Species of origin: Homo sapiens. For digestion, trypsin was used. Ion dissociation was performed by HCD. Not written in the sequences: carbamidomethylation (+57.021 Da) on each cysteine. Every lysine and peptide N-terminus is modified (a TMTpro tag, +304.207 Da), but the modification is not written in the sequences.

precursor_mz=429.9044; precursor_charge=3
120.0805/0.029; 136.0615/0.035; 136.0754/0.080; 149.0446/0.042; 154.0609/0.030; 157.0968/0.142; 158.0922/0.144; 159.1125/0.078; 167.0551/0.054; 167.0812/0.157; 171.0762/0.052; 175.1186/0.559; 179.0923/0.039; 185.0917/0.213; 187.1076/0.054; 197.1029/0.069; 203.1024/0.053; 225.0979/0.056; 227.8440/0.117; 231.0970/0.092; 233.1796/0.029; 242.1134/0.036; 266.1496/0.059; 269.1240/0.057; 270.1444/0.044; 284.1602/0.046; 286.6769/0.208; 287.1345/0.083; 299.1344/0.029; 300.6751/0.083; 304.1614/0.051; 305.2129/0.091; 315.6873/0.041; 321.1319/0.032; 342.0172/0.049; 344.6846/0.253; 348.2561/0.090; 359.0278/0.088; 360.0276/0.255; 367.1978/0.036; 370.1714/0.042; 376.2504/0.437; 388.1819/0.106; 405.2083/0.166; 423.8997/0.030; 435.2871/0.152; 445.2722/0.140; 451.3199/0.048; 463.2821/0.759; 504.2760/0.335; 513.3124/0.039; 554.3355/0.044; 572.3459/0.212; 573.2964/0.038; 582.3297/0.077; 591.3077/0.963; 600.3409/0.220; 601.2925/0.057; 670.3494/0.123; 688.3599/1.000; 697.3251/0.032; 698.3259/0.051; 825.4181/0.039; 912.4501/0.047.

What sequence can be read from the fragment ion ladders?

Precursor (3+) at m/z 429.9044: neutral mass 1286.691 Da.

Stepping through the y ions from the C-terminus, beginning from water plus a proton (19.018):
y1 175.1186: +156.1008 = R
y2 304.1614: +129.0428 = E
y3 405.2083: +101.0469 = T
y4 504.2760: +99.0677 = V
y5 591.3077: +87.0317 = S
y6 688.3599: +97.0522 = P
y7 825.4181: +137.0582 = H
y8 912.4501: +87.0320 = S
From the last y ion to the intact peptide (MH+): 375.25 = A with the terminal +304.21

We read the b series from the N-terminus, starting from a proton (1.007):
b1 376.2504: +375.2431 = A with the terminal +304.21
b2 463.2821: +87.0317 = S
b3 600.3409: +137.0588 = H

The match is the peptide ASHPSVTER. Its calculated mass is 1286.690 Da.

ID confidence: 0.99
Peak annotations: 157.0968 -> internal PS-CO; 158.0922 -> y(1)-NH3; 159.1125 -> internal SV-CO; 167.0812 -> internal PS-H2O; 175.1186 -> y(1); 185.0917 -> internal PS; 187.1076 -> internal SV; 197.1029 -> internal SH-CO; 203.1024 -> internal TE-CO; 225.0979 -> internal SH; 231.0970 -> internal TE; 266.1496 -> internal PSV-H2O; 284.1602 -> internal PSV; 287.1345 -> y(2)-NH3; 300.6751 -> b(3)^2; 304.1614 -> y(2); 305.2129 -> tag ion; 344.6846 -> y(6)^2; 348.2561 -> a(1); 376.2504 -> b(1); 388.1819 -> y(3)-NH3; 405.2083 -> y(3); 423.8997 -> p-H2O^3; 435.2871 -> a(2); 445.2722 -> b(2)-H2O; 463.2821 -> b(2); 504.2760 -> y(4); 572.3459 -> a(3); 573.2964 -> y(5)-H2O; 582.3297 -> b(3)-H2O; 591.3077 -> y(5); 600.3409 -> b(3); 670.3494 -> y(6)-H2O; 688.3599 -> y(6); 825.4181 -> y(7); 912.4501 -> y(8)